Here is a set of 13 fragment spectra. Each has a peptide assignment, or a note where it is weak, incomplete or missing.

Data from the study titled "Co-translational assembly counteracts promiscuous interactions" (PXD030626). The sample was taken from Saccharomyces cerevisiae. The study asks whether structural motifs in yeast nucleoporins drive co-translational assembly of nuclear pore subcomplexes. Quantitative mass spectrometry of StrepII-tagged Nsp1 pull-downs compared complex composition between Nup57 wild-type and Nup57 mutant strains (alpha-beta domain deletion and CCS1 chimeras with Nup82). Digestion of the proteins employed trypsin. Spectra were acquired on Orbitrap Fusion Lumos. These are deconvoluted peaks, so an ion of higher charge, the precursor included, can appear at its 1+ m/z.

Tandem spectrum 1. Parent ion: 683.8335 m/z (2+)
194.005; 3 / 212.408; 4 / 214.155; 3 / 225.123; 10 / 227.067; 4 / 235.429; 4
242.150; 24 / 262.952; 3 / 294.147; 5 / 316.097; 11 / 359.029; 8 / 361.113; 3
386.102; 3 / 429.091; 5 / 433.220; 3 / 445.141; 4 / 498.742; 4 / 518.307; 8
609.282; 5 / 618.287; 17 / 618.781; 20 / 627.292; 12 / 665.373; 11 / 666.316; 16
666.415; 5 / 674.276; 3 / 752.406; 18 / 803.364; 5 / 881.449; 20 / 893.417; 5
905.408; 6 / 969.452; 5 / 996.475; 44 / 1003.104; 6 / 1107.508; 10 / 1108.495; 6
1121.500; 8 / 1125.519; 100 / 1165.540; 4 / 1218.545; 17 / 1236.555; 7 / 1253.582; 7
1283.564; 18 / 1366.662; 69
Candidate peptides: unidentified

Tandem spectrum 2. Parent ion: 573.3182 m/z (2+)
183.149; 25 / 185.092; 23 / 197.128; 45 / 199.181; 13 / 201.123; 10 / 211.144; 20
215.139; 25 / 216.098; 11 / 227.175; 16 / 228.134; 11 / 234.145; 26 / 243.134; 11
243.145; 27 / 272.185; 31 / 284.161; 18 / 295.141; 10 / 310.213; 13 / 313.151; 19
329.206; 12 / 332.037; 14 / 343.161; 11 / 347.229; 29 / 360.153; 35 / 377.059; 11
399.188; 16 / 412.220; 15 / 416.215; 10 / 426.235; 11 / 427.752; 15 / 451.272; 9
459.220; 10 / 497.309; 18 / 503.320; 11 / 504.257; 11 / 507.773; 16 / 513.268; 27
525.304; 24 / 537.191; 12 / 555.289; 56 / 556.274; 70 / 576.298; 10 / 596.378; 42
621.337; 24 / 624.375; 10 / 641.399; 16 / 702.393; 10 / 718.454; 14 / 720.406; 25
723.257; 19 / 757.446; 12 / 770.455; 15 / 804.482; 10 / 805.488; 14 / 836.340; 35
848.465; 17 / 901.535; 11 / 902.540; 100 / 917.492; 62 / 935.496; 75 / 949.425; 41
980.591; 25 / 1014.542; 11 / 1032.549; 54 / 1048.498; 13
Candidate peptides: no peptide assigned

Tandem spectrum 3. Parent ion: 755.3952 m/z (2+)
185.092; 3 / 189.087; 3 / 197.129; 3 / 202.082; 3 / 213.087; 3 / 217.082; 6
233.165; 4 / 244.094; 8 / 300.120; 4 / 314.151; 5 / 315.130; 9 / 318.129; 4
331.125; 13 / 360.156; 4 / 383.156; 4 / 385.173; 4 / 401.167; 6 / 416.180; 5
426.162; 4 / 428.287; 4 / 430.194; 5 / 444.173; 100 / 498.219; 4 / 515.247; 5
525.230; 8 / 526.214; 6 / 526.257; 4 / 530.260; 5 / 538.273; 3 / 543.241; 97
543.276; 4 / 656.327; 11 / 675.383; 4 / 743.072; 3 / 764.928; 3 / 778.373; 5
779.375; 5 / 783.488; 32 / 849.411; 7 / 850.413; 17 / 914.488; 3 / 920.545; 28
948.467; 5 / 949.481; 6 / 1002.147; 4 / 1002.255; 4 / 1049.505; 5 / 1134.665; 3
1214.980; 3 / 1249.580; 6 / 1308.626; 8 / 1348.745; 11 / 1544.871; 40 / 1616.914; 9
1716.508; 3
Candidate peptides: no peptide assigned

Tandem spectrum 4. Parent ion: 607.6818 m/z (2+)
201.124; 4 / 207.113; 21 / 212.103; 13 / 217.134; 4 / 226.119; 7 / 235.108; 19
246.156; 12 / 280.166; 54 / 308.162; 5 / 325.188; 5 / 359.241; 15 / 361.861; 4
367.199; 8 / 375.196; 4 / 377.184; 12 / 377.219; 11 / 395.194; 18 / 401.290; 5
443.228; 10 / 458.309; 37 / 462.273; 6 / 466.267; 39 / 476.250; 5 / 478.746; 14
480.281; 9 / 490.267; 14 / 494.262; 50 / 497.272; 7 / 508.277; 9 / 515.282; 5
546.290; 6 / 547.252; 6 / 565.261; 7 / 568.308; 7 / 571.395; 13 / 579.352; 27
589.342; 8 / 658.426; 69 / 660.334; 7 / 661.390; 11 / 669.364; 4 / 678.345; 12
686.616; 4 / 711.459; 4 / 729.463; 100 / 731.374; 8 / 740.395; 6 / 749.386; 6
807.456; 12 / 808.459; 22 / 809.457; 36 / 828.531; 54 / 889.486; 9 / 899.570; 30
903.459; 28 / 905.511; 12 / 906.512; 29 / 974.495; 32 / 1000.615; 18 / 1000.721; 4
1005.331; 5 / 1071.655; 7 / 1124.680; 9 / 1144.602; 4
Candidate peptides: no peptide assigned

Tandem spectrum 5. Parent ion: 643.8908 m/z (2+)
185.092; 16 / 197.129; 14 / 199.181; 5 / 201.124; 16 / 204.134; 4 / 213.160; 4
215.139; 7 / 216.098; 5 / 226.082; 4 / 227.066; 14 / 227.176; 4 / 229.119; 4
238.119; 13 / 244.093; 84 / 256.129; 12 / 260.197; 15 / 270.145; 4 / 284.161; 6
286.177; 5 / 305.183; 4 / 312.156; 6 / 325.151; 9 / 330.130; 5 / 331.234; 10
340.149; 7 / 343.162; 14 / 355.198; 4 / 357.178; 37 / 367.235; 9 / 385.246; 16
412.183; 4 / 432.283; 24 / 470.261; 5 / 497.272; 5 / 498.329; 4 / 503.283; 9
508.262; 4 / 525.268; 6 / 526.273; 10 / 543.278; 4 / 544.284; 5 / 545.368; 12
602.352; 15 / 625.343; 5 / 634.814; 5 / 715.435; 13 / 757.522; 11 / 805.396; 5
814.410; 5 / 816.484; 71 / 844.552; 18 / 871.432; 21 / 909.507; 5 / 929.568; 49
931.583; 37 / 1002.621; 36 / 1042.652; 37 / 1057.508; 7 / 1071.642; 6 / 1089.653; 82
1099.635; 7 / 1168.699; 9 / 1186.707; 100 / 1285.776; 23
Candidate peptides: none found

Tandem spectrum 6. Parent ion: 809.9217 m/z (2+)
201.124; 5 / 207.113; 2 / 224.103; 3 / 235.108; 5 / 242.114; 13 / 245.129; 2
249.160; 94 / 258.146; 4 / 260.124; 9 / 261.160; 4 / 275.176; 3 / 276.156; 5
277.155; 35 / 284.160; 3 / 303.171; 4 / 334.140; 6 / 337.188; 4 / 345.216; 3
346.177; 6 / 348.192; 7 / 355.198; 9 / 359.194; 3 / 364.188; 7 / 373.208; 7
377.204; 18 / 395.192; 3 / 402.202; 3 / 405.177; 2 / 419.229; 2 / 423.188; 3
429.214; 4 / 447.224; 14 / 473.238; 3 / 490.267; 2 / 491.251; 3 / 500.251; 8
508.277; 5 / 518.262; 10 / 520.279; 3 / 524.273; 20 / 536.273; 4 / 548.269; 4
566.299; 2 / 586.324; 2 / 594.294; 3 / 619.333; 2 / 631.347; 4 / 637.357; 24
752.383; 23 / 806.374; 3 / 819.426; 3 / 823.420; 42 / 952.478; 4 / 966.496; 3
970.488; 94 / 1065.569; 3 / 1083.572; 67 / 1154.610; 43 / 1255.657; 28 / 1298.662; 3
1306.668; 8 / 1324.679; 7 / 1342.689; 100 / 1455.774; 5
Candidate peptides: no confident match

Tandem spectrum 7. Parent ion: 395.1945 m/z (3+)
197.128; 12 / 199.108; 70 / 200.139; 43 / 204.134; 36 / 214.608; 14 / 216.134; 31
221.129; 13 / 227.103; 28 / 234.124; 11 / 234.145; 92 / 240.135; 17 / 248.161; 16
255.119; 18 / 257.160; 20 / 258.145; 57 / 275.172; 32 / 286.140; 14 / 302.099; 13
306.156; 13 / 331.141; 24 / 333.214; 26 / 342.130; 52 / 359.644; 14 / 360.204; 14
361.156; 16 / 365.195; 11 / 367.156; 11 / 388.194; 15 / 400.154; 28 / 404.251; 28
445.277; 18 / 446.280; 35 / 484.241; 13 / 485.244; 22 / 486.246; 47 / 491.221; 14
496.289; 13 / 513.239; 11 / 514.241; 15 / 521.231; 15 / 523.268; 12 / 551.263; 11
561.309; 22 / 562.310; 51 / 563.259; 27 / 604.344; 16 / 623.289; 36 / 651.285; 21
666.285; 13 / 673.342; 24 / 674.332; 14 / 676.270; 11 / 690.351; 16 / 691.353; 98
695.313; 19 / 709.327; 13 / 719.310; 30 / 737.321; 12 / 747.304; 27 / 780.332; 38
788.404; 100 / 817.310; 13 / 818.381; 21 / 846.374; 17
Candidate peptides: unassigned

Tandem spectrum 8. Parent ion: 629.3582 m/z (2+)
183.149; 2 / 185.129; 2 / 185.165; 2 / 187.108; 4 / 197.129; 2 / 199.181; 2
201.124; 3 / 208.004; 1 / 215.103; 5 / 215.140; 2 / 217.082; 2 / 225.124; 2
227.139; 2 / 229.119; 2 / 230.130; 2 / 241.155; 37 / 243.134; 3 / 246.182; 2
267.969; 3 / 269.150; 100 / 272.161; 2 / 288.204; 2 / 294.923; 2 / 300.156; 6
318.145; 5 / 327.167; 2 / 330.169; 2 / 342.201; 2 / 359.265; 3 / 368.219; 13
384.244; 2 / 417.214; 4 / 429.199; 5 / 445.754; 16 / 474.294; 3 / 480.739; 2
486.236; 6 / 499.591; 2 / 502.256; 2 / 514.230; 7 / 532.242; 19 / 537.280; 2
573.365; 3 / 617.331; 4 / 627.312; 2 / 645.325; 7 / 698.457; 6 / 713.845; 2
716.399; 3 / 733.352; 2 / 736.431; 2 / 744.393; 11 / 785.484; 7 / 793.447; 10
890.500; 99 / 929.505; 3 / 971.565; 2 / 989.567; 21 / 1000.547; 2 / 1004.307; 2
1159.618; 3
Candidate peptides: no reliable match

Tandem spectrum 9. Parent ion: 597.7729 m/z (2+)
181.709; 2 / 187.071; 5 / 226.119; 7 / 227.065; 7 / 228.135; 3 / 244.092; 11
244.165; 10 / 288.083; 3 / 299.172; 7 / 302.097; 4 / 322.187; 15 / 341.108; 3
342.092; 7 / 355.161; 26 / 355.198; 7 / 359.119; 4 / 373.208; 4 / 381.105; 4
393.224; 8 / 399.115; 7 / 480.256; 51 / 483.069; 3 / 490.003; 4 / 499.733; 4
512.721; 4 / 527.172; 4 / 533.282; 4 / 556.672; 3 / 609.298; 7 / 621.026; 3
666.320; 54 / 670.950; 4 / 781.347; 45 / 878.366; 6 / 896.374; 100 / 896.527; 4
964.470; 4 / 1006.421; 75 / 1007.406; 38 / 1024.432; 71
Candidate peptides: unidentified

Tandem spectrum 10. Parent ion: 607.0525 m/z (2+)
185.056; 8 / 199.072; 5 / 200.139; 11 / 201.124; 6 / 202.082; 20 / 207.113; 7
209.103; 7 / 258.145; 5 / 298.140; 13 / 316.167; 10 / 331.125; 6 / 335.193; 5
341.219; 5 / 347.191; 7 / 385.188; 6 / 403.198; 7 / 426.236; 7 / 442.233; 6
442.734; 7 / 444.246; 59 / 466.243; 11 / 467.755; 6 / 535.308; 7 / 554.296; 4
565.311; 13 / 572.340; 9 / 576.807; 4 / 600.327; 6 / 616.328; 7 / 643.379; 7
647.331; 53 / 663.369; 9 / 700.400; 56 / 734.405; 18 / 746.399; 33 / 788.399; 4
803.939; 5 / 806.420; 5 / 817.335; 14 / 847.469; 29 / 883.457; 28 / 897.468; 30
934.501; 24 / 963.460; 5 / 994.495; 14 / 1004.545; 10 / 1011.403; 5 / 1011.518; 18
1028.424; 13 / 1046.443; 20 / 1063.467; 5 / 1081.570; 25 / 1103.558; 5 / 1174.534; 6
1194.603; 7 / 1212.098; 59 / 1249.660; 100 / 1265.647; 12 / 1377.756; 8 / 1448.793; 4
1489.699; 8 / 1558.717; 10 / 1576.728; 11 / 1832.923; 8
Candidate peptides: none found

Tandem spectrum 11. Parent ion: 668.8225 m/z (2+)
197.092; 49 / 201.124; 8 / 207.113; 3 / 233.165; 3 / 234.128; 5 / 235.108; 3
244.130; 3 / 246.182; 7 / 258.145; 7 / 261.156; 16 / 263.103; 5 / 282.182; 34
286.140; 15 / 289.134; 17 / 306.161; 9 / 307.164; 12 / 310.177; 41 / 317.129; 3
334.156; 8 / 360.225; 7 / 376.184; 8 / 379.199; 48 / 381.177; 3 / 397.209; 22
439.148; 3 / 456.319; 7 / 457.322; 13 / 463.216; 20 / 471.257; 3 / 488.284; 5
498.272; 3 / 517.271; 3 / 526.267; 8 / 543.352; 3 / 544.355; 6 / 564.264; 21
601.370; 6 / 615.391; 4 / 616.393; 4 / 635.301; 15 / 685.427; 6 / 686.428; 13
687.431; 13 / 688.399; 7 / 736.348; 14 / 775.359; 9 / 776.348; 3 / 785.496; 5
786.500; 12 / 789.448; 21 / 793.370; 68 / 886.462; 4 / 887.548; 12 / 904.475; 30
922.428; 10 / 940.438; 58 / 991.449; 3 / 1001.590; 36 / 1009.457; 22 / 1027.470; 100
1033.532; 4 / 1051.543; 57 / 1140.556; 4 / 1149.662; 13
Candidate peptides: unidentified

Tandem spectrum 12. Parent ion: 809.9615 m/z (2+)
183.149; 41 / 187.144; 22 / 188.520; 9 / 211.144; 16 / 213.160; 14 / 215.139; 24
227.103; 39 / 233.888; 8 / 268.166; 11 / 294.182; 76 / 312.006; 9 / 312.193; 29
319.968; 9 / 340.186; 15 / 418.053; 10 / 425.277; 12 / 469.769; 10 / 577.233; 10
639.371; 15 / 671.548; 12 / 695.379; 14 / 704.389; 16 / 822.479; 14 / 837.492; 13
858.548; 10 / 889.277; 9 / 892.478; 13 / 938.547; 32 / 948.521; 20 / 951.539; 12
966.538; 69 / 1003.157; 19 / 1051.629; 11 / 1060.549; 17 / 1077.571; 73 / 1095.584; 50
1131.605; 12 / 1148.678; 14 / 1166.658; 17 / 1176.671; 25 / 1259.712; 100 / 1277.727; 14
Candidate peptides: none found

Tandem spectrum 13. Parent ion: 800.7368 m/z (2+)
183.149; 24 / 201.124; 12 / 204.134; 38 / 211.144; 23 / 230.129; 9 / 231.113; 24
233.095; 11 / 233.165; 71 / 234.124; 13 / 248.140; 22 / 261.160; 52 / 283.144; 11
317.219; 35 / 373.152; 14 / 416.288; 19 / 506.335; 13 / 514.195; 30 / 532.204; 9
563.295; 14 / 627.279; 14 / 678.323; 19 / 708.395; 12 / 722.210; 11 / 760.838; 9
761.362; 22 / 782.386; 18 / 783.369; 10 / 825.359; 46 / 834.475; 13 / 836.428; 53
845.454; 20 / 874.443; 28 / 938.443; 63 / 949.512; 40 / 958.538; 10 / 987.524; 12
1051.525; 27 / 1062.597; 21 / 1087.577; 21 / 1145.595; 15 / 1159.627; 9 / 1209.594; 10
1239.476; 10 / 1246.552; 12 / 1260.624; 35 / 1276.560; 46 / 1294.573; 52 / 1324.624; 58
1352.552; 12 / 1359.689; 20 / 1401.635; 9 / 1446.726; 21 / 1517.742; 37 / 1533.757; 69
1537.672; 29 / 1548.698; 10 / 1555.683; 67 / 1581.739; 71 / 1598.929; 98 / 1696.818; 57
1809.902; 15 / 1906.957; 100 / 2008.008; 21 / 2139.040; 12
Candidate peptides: unknown